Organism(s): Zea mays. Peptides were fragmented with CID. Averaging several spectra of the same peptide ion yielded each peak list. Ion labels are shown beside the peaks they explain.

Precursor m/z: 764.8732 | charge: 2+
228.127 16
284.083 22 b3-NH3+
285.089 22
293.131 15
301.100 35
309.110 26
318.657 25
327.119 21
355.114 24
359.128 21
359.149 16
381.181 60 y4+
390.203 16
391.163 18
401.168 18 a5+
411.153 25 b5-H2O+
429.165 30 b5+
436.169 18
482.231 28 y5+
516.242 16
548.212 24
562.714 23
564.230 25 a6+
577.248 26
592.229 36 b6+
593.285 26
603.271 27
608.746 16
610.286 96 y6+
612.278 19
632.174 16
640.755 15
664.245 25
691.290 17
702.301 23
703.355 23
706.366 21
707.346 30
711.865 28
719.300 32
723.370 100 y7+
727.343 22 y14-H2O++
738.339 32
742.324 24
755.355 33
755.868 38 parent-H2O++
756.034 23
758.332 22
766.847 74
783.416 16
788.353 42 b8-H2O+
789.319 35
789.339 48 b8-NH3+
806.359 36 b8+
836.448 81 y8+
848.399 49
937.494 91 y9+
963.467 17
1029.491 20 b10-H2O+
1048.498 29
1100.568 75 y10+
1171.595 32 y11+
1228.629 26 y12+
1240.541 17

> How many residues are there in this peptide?
A total of 15 residues.

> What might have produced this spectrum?
GQDGAYTILQTPAGH
Estimated probability: 99%